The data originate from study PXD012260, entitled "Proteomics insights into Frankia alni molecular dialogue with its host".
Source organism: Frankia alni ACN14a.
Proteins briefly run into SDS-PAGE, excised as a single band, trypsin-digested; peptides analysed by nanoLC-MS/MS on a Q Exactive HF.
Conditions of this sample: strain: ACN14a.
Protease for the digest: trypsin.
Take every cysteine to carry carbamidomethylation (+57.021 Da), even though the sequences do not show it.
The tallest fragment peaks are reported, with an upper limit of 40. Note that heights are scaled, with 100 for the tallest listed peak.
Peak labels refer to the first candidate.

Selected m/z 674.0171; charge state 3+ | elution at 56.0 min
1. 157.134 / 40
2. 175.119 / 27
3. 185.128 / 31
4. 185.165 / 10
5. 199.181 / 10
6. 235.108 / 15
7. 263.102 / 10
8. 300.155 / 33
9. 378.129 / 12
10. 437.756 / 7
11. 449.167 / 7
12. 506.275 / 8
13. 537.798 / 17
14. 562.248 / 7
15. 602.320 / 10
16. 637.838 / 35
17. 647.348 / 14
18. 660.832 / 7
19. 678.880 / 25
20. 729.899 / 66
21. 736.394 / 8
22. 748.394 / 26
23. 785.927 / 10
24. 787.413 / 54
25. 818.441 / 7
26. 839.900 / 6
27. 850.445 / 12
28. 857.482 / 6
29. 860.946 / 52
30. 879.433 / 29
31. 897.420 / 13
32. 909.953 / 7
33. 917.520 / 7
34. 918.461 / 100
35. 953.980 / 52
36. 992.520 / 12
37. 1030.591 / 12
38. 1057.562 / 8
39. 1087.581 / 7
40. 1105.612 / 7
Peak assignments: a2 at 157.134, y1 at 175.119, b2 at 185.128, internal-DF-CO at 235.108, internal-DF at 263.102, b3 at 300.155, internal-DFD at 378.129, y7^2+ at 437.756, internal-ADFD at 449.167, y9^2+ at 537.798, b5 at 562.248, y10^2+ at 602.320, y11^2+ at 637.838, y13^2+ at 729.899, y14^2+ at 787.413, y7-NH3 at 857.482, y15^2+ at 860.946, y16-NH3^2+ at 909.953, y16^2+ at 918.461, y17^2+ at 953.980, y9-NH3 at 1057.562
Rank 1: LADFDLAAEAESLRETIR (firm)
Modified residues: none; Intensity explained: 72%; Bonds covered: 10 of 17; Protein: DNA-directed RNA polymerase subunit beta' (rpoC, Q0RRS9); Location: 265-282; Species: Frankia alni
Probably co-isolated: LVDFKNTVLIMTSNLGTR (3+, m/z 674.71): y6 at 647.348, y7 at 748.394, b7 at 818.441, y8 at 879.433, y9 at 992.520, b9 at 1030.591